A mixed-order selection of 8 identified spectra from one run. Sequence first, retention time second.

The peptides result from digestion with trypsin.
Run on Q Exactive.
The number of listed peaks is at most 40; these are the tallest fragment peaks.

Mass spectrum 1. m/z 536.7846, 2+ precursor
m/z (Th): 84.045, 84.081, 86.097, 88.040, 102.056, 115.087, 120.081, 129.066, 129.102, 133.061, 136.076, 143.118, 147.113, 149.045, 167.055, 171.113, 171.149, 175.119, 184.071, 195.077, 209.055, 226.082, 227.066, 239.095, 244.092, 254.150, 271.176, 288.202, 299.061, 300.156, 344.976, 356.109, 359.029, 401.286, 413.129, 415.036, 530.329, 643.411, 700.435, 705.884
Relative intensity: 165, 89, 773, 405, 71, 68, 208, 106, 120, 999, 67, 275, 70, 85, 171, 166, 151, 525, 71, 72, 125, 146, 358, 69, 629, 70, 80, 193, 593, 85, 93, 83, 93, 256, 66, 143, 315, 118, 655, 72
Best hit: DQEGLEIIR
Probability: 99%
Alternative assignments: none
Assignments:
mz,ion
175.119,y(1) +R
288.202,y(2) +I
401.286,y(3) +I
530.329,y(4) +E
643.411,y(5) +L
700.435,y(6) +G
244.092,b(2) +DQ
271.176,y(2)-NH3
226.082,b(2)-H2O
227.066,b(2)-NH3
356.109,b(3)-NH3
413.129,b(4)-NH3
88.040,a(1)
143.118,int(GL-CO)
171.113,int(GL)
300.156,int(EGL)
84.045,E-H2O immonium
86.097,L/I immonium
102.056,E immonium
Eluted at 28.2 min

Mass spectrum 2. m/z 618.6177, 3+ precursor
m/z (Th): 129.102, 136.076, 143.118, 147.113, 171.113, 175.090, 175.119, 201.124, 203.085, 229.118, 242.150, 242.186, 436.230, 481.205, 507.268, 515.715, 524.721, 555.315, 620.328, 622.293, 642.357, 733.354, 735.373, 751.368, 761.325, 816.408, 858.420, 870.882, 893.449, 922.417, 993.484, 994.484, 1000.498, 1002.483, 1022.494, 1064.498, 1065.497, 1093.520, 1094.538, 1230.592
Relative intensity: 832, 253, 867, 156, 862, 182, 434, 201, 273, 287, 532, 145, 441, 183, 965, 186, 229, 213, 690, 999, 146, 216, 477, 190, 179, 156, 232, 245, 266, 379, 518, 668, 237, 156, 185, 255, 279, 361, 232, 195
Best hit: IDEEHHAESALDAGGFR
Probability: 99%
Alternative assignments: none
Assignments:
mz,ion
175.119,y(1) +R
436.230,y(4) +GGF
507.268,y(5) +A
622.293,y(6) +D
735.373,y(7) +L
893.449,y(9) +SA
1022.494,y(10) +E
1093.520,y(11) +A
1230.592,y(12) +H
870.882,y(16)++
229.118,b(2) +ID
761.325,b(6)
481.205,b(8)++ +AE
524.721,b(9)++ +S
515.715,b(9)-H2O++
201.124,a(2)
Eluted at 22.5 min

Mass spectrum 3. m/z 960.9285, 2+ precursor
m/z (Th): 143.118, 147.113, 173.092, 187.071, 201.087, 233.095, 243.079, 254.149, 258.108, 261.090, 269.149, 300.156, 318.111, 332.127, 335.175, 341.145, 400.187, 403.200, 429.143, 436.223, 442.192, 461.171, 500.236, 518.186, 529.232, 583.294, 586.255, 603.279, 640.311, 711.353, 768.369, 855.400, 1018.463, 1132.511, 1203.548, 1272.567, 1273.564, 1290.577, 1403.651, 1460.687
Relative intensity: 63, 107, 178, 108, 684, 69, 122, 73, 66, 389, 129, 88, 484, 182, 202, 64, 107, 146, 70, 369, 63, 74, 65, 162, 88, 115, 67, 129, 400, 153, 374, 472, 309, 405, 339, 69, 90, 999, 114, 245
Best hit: AEMEGISANYSGAGFTGMK
Probability: 99%
Alternative assignments: none
Assignments:
mz,ion
147.113,y(1) +K
335.175,y(3) +GM
436.223,y(4) +T
583.294,y(5) +F
640.311,y(6) +G
711.353,y(7) +A
768.369,y(8) +G
855.400,y(9) +S
1018.463,y(10) +Y
1132.511,y(11) +N
1203.548,y(12) +A
1290.577,y(13) +S
1403.651,y(14) +I
1460.687,y(15) +G
201.087,b(2) +AE
332.127,b(3) +M
461.171,b(4) +E
518.186,b(5) +G
1272.567,y(13)-H2O
1273.564,y(13)-NH3
173.092,a(2)
187.071,int(EG)
233.095,int(EM-CO)
243.079,int(EM-H2O)
261.090,int(EM)
300.156,int(EGI)
318.111,int(MEG)
Eluted at 34.3 min

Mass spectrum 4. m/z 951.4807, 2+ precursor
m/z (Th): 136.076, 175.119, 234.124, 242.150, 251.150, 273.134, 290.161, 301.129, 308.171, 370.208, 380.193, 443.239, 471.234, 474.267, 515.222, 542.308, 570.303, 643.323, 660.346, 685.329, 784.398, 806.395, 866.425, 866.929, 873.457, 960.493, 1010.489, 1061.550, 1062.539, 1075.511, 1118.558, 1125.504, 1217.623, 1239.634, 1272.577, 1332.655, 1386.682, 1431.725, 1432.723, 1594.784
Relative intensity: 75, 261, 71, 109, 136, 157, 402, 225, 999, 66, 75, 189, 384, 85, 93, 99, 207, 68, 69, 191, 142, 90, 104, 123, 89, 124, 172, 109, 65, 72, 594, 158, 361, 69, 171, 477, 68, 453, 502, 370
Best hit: GLHYVDVGTSGGVWGLER
Probability: 99%
Alternative assignments: none
Assignments:
mz,ion
175.119,y(1) +R
474.267,y(4) +GLE
660.346,y(5) +W
873.457,y(8) +GGV
960.493,y(9) +S
1118.558,y(11) +GT
1217.623,y(12) +V
1332.655,y(13) +D
1431.725,y(14) +V
1594.784,y(15) +Y
866.425,y(16)++ +H
308.171,b(3) +GLH
471.234,b(4) +Y
570.303,b(5) +V
685.329,b(6) +D
784.398,b(7) +V
643.323,y(5)-NH3
290.161,b(3)-H2O
443.239,a(4)
542.308,a(5)
251.150,int(LH)
273.134,int(HY-CO)
301.129,int(HY)
515.222,int(HYVD)
136.076,Y immonium
866.929,y(16)++ isotope
1432.723,y(14) isotope
Eluted at 38.1 min

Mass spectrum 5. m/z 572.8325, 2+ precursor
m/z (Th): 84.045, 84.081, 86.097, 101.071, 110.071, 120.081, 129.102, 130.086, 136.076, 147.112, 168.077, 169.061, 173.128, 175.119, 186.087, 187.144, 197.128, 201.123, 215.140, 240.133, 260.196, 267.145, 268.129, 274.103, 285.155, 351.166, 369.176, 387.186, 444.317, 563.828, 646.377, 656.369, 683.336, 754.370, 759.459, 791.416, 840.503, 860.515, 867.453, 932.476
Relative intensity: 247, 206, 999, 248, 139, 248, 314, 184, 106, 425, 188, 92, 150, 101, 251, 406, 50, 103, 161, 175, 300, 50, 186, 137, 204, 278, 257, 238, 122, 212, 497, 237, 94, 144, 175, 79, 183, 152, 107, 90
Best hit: QGVTLSDALLK
Probability: 99%
Alternative assignments: none
Assignments:
mz,ion
147.112,y(1) +K
260.196,y(2) +L
444.317,y(4) +AL
646.377,y(6) +SD
759.459,y(7) +L
860.515,y(8) +T
186.087,b(2) +QG
285.155,b(3) +V
129.102,y(1)-H2O
130.086,y(1)-NH3
168.077,b(2)-H2O
169.061,b(2)-NH3
267.145,b(3)-H2O
268.129,b(3)-NH3
369.176,b(4)-NH3
683.336,b(7)-H2O
754.370,b(8)-H2O
867.453,b(9)-H2O
101.071,a(1)
563.828,precursor-H2O++
173.128,int(VT-CO)
187.144,int(TL-CO)
197.128,int(TL-H2O)
201.123,int(VT)
215.140,int(TL)
274.103,int(SDA)
387.186,int(LSDA)
84.045,Q-NH3 immonium
84.081,K-NH3 immonium
86.097,L/I immonium
Eluted at 31.2 min

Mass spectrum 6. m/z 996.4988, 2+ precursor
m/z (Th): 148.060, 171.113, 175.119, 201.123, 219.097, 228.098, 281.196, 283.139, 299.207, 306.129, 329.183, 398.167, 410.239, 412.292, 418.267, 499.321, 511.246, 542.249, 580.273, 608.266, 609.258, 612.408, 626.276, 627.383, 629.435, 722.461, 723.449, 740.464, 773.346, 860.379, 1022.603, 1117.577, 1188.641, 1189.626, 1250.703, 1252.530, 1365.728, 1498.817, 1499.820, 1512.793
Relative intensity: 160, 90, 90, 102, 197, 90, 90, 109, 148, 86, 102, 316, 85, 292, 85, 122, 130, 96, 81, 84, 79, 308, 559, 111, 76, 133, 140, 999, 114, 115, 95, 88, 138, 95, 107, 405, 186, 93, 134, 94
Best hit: KAVISLQPGQDLDFSSSAE
Probability: 99%
Alternative assignments: none
Assignments:
mz,ion
148.060,y(1) +E
219.097,y(2) +A
306.129,y(3) +S
1252.530,y(12)
299.207,b(3) +KAV
412.292,b(4) +I
499.321,b(5) +S
612.408,b(6) +L
740.464,b(7) +Q
1022.603,b(10) +PGQ
1250.703,b(12) +DL
1365.728,b(13) +D
1512.793,b(14) +F
609.258,y(6)-H2O
281.196,b(3)-H2O
722.461,b(7)-H2O
723.449,b(7)-NH3
171.113,int(AV)
201.123,int(IS)
283.139,int(QPG)
329.183,int(SLQ)
398.167,int(PGQD)
511.246,int(PGQDL)
626.276,int(PGQDLD)
Eluted at 38.9 min

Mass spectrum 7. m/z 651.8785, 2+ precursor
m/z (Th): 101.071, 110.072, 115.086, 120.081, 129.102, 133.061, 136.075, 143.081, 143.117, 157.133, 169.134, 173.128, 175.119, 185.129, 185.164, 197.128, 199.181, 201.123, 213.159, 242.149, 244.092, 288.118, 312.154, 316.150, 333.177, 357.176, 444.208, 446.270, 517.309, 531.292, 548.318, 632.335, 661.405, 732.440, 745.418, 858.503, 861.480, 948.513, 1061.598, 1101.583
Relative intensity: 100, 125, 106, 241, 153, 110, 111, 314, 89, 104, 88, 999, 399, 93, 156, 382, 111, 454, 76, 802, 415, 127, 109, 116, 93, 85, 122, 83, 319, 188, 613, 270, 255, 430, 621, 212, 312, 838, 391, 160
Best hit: AAVLSEALPYIR
Probability: 90%
Alternative assignments: none
Assignments:
mz,ion
175.119,y(1) +R
548.318,y(4) +PYI
661.405,y(5) +L
732.440,y(6) +A
861.480,y(7) +E
948.513,y(8) +S
1061.598,y(9) +L
143.081,b(2) +AA
242.149,b(3) +V
531.292,y(4)-NH3
115.086,a(2)
157.133,int(AL-CO)
173.128,int(LS-CO)
185.129,int(AL)
185.164,int(VL-CO)
201.123,int(LS)
213.159,int(VL)
288.118,int(SEA)
136.075,Y immonium
Eluted at 41.6 min

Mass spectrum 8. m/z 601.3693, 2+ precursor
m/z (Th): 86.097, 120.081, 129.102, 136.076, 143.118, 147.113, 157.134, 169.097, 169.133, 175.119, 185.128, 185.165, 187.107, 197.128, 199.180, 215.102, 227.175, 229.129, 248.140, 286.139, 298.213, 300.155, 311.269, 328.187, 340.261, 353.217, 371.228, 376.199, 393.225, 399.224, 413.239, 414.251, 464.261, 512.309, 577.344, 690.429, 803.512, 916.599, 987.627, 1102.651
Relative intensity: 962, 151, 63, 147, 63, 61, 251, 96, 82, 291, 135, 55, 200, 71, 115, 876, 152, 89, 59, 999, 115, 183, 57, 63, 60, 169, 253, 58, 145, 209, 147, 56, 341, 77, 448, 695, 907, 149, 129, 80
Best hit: VDAIILLAFAR
Probability: 99%
Alternative assignments: none
Assignments:
mz,ion
175.119,y(1) +R
393.225,y(3) +FA
464.261,y(4) +A
577.344,y(5) +L
690.429,y(6) +L
803.512,y(7) +I
916.599,y(8) +I
987.627,y(9) +A
1102.651,y(10) +D
215.102,b(2) +VD
286.139,b(3) +A
399.224,b(4) +I
512.309,b(5) +I
229.129,y(2)-NH3
376.199,y(3)-NH3
187.107,a(2)
371.228,a(4)
157.134,int(AI-CO)
185.128,int(AI)
199.180,int(II-CO)
227.175,int(II)
298.213,int(AII)
300.155,int(DAI)
340.261,int(IIL)
413.239,int(DAII)
86.097,L/I immonium
120.081,F immonium
Eluted at 57.2 min